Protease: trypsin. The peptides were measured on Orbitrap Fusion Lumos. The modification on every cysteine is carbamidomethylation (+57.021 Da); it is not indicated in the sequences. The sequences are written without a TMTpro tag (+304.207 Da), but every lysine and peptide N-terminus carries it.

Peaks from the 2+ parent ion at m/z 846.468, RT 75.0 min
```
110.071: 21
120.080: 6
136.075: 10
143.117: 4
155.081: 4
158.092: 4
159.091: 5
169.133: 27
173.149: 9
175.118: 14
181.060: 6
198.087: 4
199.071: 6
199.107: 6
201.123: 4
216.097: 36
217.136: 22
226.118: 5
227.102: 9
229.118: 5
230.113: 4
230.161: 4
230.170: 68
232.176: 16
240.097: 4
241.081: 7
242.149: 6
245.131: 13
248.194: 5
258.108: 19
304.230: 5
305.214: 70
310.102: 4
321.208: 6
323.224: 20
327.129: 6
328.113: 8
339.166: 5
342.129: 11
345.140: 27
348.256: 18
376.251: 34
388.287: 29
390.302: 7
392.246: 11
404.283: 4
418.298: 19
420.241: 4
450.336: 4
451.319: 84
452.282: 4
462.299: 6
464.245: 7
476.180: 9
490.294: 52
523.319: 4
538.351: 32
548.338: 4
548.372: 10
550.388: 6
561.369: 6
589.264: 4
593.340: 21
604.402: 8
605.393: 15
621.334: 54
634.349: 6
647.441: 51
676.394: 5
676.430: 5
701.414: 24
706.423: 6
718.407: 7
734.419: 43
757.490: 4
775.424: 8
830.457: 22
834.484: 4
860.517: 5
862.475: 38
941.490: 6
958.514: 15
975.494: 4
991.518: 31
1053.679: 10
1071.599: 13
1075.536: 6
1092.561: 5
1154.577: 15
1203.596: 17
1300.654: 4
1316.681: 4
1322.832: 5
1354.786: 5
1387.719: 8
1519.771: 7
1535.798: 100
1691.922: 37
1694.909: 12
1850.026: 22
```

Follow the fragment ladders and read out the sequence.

The precursor at m/z 846.468 with charge 2+ has a neutral mass of 1690.921 Da.

y ions in order from the C-terminus, measured from water plus a proton (19.018):
y1 451.319: +432.301 = K(+304.21)
y2 538.351: +87.032 = S
y3 701.414: +163.063 = Y
y4 830.457: +129.043 = E
y5 958.514: +128.057 = Q
y6 1071.599: +113.085 = L/I
y8 1316.681: +245.082 = possibly M + N
Intact peptide (MH+) less the final y ion: 375.25 = A with the terminal +304.21

Reading from the N-terminal end, the b series starts at a proton (1.007):
b1 376.251: +375.244 = A with the terminal +304.21
b2 490.294: +114.043 = N
b3 621.334: +131.040 = M
b4 734.419: +113.085 = L/I
b5 862.475: +128.056 = Q
b6 991.518: +129.043 = E
b7 1154.577: +163.059 = Y
Between the last b ion and the whole peptide (MH+ - H2O): 519.34 = possibly K(+304.21) + S

Peptide match ANMLQEYSK; calc. mass 1690.921 Da. The mass differences alone cannot distinguish L from I.

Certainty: near certain
Peak identities: y1 at 451.319; tag ion at 305.214; b3 at 621.334; b2 at 490.294; b4 at 734.419; b5 at 862.475; precursor at 1691.922; b1 at 376.251; y2 at 538.351; b6 at 991.518; y3 at 701.414; y4 at 830.457; a3 at 593.340; a1 at 348.256; y5 at 958.514; b7 at 1154.577; y6 at 1071.599; immonium Y at 136.075; a4 at 706.423; a2 at 462.299; y5-NH3 at 941.490; a5 at 834.484; y8 at 1316.681